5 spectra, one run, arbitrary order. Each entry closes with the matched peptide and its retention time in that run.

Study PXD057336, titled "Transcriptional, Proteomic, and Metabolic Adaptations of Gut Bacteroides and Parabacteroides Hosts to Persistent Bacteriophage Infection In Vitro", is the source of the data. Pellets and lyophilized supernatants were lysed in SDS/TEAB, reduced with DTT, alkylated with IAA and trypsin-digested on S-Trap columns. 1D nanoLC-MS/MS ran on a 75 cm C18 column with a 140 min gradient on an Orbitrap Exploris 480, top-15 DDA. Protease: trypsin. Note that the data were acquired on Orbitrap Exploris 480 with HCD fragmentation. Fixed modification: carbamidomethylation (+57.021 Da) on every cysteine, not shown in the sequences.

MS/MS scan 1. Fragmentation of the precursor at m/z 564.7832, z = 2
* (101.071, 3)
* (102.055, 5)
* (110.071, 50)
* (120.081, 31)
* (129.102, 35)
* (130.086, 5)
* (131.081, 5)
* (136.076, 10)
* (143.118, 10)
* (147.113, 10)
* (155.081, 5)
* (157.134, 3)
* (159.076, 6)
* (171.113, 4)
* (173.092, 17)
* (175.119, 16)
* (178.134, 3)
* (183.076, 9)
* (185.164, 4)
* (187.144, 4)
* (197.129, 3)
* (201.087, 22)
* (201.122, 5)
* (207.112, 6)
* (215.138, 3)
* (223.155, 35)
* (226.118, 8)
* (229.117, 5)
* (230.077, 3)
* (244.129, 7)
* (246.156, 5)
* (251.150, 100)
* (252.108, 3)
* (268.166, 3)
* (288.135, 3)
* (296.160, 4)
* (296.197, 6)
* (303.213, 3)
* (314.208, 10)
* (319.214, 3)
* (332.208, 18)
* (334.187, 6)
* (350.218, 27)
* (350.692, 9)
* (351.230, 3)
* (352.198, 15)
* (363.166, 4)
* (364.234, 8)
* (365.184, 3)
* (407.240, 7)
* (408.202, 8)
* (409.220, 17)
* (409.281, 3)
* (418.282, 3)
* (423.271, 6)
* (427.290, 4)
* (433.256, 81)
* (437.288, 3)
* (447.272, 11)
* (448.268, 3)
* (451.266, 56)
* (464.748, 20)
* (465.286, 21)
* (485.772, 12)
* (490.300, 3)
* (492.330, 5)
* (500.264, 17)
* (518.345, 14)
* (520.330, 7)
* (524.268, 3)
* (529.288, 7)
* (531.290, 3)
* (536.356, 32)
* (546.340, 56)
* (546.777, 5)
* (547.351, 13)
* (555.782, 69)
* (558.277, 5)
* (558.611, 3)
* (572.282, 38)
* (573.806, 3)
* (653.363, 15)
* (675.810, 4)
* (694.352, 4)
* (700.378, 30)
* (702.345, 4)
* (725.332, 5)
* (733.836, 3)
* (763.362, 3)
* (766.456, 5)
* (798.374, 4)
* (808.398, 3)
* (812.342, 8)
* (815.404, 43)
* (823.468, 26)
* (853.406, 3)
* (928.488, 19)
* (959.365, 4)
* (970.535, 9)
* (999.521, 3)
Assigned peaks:
a1 102.055
imm(Y) 136.076
a2 173.092
y1 175.119
b2-H2O 183.076
b2 201.087
y2 246.156
b3-H2O 296.160
y5++ 350.692
y6++ 408.202
y3 409.220
y7++ 464.748
y8++ 500.264
precursor-H2O++ 555.782
y4 572.282
y5 700.378
b6-H2O 702.345
y6-NH3 798.374
y6 815.404
y7 928.488
y8 999.521
Candidate: EALDKYYAR
Confidence: highly likely
RT: 42.3 min

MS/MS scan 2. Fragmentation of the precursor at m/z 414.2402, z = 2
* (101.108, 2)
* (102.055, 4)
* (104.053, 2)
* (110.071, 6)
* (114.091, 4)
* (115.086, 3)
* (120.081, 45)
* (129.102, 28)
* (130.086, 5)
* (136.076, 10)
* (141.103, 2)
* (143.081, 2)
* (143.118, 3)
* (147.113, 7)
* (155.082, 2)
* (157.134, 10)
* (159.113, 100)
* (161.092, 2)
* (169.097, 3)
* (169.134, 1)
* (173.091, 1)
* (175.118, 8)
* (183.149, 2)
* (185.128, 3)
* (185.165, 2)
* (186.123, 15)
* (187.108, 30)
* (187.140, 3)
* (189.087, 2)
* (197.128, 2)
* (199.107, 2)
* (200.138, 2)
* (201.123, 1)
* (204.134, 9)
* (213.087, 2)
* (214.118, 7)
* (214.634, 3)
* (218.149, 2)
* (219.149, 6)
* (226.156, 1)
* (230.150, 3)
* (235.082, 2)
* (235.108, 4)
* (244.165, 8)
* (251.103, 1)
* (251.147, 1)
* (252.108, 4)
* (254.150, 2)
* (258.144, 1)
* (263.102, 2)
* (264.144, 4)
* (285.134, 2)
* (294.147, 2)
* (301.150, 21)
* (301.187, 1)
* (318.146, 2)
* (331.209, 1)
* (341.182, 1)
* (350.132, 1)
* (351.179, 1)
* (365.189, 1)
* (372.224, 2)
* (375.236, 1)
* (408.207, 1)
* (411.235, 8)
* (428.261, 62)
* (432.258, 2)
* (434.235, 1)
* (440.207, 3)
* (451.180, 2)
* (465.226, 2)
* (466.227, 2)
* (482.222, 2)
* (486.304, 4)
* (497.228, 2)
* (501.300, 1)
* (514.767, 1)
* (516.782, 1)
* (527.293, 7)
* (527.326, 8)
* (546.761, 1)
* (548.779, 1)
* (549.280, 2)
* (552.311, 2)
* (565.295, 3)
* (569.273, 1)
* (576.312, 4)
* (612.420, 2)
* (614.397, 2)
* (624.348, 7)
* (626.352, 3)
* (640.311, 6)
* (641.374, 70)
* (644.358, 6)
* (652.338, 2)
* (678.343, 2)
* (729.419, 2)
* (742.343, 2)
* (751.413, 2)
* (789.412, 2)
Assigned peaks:
internal-PG 155.082
a2 159.113
b2-H2O 169.097
internal-VP-CO 169.134
y1 175.118
internal-VN-CO 186.123
b2 187.108
internal-VP 197.128
internal-VN 214.118
y4++ 214.634
internal-VPG 254.150
b3 301.150
y3 331.209
y4-NH3 411.235
y4 428.261
y5 527.326
y6-NH3 624.348
y6 641.374
Candidate: SVNVPGVR
Confidence: almost certain
RT: 45.5 min

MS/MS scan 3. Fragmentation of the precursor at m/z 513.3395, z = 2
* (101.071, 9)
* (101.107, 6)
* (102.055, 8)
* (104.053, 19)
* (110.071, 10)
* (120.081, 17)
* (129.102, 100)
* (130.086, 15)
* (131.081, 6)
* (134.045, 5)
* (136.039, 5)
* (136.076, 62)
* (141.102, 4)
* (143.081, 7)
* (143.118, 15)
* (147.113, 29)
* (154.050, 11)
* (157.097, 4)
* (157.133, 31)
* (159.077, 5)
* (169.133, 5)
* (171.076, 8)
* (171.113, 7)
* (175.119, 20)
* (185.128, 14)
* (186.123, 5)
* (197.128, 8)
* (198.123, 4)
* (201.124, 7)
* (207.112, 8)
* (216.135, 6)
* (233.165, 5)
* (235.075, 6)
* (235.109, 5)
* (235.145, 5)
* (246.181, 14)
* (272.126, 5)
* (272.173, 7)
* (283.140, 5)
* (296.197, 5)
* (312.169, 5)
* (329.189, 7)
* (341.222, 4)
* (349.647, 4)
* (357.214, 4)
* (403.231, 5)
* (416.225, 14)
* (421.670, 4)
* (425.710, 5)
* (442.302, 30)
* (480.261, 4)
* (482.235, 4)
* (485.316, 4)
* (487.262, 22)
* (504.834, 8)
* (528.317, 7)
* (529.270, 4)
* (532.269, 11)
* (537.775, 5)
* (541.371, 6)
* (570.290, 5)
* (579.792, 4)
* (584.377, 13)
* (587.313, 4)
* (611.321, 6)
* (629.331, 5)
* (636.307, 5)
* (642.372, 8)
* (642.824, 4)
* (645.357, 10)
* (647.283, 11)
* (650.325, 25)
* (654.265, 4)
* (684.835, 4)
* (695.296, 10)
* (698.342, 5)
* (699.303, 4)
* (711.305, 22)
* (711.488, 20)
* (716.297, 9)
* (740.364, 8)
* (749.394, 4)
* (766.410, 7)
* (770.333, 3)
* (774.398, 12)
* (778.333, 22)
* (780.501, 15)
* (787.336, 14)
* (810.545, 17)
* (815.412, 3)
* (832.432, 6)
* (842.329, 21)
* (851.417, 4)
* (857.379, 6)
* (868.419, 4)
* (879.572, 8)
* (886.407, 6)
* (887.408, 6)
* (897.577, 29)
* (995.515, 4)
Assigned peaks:
a1 101.107
y1-H2O 129.102
y1-NH3 130.086
y1 147.113
b2-H2O 198.123
b2 216.135
y2 246.181
internal-VPV 296.197
b7++ 341.222
internal-SVGI 357.214
y4 442.302
y5 541.371
b6 584.377
b8 780.501
y8 810.545
b9 879.572
y9 897.577
Candidate: KSVGIVPVVK
Confidence: almost certain
Likely co-fragmented peptide: HFDGTTGAVYASPGR/3 at m/z 512.58, with y1 175.119, y4 416.225, y5 487.262, y6 650.325, b7 716.297, y7 749.394, b8 787.336, b9 886.407
RT: 48.1 min

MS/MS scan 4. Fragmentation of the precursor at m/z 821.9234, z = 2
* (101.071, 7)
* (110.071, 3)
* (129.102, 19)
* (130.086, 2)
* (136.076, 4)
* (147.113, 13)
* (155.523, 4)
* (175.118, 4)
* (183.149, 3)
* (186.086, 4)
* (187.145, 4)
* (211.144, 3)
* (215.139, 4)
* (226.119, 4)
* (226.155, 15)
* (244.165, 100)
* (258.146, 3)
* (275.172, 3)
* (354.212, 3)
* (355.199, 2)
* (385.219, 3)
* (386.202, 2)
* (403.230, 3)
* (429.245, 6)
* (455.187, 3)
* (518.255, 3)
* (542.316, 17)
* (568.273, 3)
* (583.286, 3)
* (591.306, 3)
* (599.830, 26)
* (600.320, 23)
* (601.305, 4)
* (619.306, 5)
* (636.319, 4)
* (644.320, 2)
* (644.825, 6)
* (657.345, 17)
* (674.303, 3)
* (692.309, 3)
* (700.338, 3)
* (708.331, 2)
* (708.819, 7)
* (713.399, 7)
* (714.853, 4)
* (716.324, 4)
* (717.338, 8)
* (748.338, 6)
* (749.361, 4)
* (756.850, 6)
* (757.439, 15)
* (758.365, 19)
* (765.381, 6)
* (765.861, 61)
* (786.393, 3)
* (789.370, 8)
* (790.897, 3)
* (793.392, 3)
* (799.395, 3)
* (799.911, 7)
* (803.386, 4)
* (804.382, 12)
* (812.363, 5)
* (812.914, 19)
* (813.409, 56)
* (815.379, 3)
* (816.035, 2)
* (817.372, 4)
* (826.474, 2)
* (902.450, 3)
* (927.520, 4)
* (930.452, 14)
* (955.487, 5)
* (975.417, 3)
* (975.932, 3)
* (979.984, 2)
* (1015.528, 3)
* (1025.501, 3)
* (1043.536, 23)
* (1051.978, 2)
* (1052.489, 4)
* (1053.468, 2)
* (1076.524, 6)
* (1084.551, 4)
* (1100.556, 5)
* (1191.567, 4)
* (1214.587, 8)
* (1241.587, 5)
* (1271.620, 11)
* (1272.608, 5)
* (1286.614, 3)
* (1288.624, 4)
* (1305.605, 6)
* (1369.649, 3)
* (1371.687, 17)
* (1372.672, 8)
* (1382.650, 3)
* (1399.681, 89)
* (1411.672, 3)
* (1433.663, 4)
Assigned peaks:
imm(Q) 101.071
y1-H2O 129.102
y1-NH3 130.086
y1 147.113
internal-GQ 186.086
a2 187.145
b2 215.139
internal-QP 226.119
y2-H2O 226.155
y2 244.165
y3-H2O 354.212
y3-NH3 355.199
y4 429.245
y10++ 542.316
y6-NH3 583.286
y11++ 599.830
b12++ 636.319
y12++ 657.345
b13++ 700.338
y7 713.399
y13++ 714.853
b6 716.324
y14++ 765.381
a7 789.370
precursor-H2O++ 812.914
precursor-NH3++ 813.409
b7 817.372
y8 826.474
y9 927.520
b8 930.452
b9 1043.536
b10 1100.556
b12 1271.620
a13 1371.687
b13-NH3 1382.650
b13 1399.681
y13-NH3 1411.672
Candidate: ITDDDRTIIGNGQPK
Confidence: almost certain
RT: 44.4 min

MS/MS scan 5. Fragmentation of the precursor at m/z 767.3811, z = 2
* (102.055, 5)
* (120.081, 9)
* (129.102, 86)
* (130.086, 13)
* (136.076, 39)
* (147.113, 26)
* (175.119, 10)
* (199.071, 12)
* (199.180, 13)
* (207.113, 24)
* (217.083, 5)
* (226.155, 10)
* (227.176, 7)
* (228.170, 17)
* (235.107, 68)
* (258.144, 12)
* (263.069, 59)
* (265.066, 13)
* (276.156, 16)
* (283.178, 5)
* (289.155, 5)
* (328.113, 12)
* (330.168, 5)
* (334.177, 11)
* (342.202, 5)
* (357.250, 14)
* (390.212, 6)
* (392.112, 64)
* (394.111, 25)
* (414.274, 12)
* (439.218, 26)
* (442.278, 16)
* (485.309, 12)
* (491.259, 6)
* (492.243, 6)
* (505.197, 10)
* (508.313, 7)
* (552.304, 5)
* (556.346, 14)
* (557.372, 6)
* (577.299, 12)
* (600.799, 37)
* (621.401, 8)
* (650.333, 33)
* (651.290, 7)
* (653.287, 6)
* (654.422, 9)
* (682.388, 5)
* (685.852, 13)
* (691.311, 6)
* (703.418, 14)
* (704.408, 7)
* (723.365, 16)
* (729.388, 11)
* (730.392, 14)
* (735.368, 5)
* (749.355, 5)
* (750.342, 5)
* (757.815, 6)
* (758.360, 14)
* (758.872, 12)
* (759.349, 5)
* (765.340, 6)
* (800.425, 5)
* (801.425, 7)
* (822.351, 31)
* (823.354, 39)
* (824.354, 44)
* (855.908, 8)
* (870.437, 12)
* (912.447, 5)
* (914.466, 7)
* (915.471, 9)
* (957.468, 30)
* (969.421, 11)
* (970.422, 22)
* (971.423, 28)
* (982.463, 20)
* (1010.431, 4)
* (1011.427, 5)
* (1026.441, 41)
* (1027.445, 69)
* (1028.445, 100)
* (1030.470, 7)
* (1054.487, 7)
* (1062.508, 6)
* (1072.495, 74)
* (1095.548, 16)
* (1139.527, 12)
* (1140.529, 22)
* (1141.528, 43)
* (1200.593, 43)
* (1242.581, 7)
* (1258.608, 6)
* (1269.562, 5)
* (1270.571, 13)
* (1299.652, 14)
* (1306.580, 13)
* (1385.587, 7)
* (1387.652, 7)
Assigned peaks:
imm(E) 102.055
imm(F) 120.081
y1-H2O 129.102
y1-NH3 130.086
imm(Y) 136.076
y1 147.113
a2 207.113
b2 235.107
y2-H2O 258.144
y2 276.156
b3 334.177
y3 439.218
y4 552.304
b5 577.299
y10++ 600.799
y11++ 650.333
y12++ 685.852
y6 723.365
precursor-NH3++ 758.872
y7 870.437
y8 957.468
b9 982.463
y9-H2O 1054.487
y9 1072.495
b10 1095.548
y10 1200.593
b11 1258.608
y11 1299.652
b12 1387.652
Candidate: YAVKDSFGNIYEK
Confidence: almost certain
Likely co-fragmented peptide: M[Oxidation]DELGFGNCTNTR/2 at m/z 765.82, with y1 175.119, b2 263.069, y3 390.212, b3 392.112, y4 491.259, b4 505.197, y5 651.290, y7 822.351, y8 969.421, y9 1026.441, y10 1139.527
RT: 54.9 min